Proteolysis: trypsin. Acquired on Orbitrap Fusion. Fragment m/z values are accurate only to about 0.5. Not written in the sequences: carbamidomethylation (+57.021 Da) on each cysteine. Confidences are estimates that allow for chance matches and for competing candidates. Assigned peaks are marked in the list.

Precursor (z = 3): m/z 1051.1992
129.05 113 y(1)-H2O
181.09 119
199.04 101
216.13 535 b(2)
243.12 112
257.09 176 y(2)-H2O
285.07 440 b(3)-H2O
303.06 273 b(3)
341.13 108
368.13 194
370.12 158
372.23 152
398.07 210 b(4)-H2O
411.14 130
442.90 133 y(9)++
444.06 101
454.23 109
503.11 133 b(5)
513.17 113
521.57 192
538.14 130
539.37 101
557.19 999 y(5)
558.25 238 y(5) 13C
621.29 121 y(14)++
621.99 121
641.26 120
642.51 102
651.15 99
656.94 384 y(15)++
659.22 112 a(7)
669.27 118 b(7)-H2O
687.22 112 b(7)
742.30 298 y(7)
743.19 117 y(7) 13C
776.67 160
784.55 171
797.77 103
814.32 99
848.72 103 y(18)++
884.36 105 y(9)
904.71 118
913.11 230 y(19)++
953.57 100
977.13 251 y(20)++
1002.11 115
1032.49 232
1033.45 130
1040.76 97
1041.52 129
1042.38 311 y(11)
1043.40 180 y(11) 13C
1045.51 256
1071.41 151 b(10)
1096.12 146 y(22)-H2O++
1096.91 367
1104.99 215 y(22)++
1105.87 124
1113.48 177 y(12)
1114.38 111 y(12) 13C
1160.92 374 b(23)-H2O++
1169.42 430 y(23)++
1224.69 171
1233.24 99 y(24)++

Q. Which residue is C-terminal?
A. Lysine, i.e. K.

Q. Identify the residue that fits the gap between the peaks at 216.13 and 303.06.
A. The match is serine (S): gap 86.93, residue mass 87.03.

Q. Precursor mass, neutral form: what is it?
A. 3150.576 Da [(m/z − 1.00728) × 3].

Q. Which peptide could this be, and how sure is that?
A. {"SQSLSALQQQQQQQQQAGAAGTAAGQPANKK": "99%"}

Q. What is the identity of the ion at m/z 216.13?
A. m/z 216.13 is due to b(2), that is, the first 2 residues (SQ), charge 1+.

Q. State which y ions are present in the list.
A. y5, y7, y9, y11, y12, y14, y15, y18, y19, y20, y22, y23 and y24.

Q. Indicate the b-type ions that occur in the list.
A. b2, b3, b5, b7 and b10.

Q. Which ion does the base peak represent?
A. The ion observed at m/z 557.19 is y(5). It represents the last 5 residues (PANKK), charge 1+.